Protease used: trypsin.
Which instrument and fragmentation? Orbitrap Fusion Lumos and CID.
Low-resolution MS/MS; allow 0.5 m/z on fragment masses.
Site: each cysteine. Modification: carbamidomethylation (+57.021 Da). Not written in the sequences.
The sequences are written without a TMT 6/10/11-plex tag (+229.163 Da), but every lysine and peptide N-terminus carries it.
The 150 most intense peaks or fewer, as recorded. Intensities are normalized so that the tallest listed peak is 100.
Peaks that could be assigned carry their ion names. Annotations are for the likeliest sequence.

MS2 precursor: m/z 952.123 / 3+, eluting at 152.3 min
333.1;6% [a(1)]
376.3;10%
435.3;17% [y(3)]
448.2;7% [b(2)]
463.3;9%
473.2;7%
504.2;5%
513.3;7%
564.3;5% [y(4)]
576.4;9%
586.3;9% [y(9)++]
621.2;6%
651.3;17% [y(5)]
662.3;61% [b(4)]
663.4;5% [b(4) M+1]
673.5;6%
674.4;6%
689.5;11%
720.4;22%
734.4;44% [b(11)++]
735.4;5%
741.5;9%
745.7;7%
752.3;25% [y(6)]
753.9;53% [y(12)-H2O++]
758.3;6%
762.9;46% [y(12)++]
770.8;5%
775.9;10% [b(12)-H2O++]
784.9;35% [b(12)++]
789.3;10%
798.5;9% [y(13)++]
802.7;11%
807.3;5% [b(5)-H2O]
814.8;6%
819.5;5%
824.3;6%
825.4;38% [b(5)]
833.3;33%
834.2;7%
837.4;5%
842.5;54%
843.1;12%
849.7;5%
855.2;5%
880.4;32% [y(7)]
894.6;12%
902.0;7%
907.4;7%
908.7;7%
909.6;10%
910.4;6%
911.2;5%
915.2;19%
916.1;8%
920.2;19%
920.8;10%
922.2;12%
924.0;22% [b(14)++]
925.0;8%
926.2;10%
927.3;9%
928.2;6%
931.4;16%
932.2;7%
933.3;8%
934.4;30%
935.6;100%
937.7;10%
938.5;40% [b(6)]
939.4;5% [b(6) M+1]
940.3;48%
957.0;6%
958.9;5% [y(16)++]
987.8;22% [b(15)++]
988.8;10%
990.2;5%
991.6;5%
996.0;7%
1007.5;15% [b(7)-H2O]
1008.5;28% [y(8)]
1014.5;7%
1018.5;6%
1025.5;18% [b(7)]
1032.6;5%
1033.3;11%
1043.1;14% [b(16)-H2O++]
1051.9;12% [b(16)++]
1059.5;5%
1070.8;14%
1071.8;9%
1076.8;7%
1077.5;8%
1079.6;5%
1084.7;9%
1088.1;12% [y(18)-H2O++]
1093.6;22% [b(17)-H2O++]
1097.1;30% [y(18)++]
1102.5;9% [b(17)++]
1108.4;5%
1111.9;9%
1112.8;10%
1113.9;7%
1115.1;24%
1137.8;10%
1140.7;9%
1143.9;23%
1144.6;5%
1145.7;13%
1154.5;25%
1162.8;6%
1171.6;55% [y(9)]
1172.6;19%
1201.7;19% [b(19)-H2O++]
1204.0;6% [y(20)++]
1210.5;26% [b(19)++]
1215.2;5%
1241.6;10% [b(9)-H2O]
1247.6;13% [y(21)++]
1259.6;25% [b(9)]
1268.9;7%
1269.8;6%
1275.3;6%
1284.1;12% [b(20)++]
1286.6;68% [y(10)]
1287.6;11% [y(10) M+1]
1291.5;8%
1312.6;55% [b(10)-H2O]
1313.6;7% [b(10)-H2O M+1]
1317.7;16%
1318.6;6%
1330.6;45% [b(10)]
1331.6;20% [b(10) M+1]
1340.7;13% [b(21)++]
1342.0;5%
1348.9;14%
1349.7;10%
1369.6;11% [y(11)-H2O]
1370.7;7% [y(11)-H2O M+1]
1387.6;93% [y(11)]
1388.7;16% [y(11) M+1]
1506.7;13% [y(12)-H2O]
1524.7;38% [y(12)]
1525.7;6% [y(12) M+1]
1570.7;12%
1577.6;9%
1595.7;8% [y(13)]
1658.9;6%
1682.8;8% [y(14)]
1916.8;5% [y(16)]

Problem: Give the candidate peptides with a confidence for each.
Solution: MSVDYISFSAHTDYQQTSEFIR
Estimated confidence: 99%
Next best: none found

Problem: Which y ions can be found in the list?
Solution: y3, y4, y5, y6, y7, y8, y9, y10, y11, y12, y13, y14, y16, y18, y20 and y21.

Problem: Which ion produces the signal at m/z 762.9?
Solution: The ion observed at m/z 762.9 is y(12)++. It represents the last 12 residues (HTDYQQTSEFIR), charge 2+.

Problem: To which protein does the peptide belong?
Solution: Cleavage and polyadenylation specificity factor subunit 3 (CPSF3, Q9UKF6), residues 386 to 407.